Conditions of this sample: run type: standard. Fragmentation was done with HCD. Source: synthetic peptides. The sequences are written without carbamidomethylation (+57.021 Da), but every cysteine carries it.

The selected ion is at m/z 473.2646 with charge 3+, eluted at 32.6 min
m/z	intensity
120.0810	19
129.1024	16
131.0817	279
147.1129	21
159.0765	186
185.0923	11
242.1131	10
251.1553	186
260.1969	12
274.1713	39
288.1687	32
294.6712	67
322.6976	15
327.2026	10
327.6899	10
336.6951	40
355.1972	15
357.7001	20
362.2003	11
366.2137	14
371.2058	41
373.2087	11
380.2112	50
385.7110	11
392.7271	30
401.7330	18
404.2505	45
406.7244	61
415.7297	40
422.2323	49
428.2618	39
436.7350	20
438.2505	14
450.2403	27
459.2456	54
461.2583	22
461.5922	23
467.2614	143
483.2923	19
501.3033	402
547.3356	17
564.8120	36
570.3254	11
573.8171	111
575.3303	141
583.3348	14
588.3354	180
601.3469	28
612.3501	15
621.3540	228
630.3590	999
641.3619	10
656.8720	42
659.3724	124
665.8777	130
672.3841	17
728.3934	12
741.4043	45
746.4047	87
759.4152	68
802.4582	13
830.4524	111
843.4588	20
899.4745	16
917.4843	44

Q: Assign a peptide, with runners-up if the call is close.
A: SALRFPSASPGSLK (very strong, 99%)

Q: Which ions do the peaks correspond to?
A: 147.1129 [y1], 260.1969 [y2], 404.2505 [y4], 501.3033 [y5], 251.1553 [y5^2], 588.3354 [y6], 294.6712 [y6^2], 659.3724 [y7], 746.4047 [y8], 843.4588 [y9], 422.2323 [y9^2], 573.8171 [y11^2], 630.3590 [y12^2], 665.8777 [y13^2], 159.0765 [b2], 428.2618 [b4], 575.3303 [b5], 288.1687 [b5^2], 672.3841 [b6], 336.6951 [b6^2], 759.4152 [b7], 380.2112 [b7^2], 830.4524 [b8], 415.7297 [b8^2], 917.4843 [b9], 459.2456 [b9^2], 129.1024 [y1-H2O], 483.2923 [y5-H2O], 570.3254 [y6-H2O], 641.3619 [y7-H2O], 728.3934 [y8-H2O], 564.8120 [y11-H2O^2], 621.3540 [y12-H2O^2], 656.8720 [y13-H2O^2], 327.6899 [b6-H2O^2], 741.4043 [b7-H2O], 371.2058 [b7-H2O^2], 406.7244 [b8-H2O^2], 899.4745 [b9-H2O], 450.2403 [b9-H2O^2], 131.0817 [a2], 547.3356 [a5], 802.4582 [a8], 467.2614 [p-H2O^3], 185.0923 [PS internal], 242.1131 [SPG internal], 355.1972 [PGSL internal], 120.0810 [imm(F)]

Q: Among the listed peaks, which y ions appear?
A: y1, y2, y4, y5, y6, y7, y8, y9, y11, y12 and y13.